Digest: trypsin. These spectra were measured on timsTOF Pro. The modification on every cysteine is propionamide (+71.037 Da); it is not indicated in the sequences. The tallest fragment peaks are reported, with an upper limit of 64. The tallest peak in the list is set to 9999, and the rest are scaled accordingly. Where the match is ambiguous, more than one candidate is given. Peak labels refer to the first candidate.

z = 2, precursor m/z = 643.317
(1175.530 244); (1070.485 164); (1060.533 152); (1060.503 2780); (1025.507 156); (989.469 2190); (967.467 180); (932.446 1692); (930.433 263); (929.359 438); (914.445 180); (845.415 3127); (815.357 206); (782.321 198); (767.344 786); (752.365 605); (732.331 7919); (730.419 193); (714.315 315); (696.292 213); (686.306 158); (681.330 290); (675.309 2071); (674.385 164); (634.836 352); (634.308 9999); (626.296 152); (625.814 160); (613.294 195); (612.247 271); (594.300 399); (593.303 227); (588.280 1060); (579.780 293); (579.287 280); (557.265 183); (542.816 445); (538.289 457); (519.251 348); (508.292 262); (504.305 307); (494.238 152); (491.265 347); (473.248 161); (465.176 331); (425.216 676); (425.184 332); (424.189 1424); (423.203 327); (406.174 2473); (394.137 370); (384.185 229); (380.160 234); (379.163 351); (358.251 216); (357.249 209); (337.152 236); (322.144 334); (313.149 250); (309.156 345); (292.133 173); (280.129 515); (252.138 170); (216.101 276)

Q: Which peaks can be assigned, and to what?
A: {"y3 +SYR": 425.216, "y4 +Y": 588.280, "y5 +S": 675.309, "y6 +G": 732.331, "y7 +L": 845.415, "y8 +S": 932.446, "y9 +G": 989.469, "y10 +A": 1060.503, "y11++ +P": 579.287, "y6-H2O": 714.315, "y8-H2O": 914.445, "b3-NH3": 280.129, "b4-NH3": 337.152, "b5-NH3": 424.189, "b7-H2O": 593.303, "b10-H2O": 930.433, "parent-H2O++": 634.308, "int PAGS": 313.149}

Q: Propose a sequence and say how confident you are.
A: QPAGSLGSYSYR
Confidence: 0.99
Runners-up: nothing close

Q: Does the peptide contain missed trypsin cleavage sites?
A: None present.

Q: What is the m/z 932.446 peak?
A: Peak at m/z 932.446, assigned y8: the last 8 residues (SLGSYSYR), charge 1+.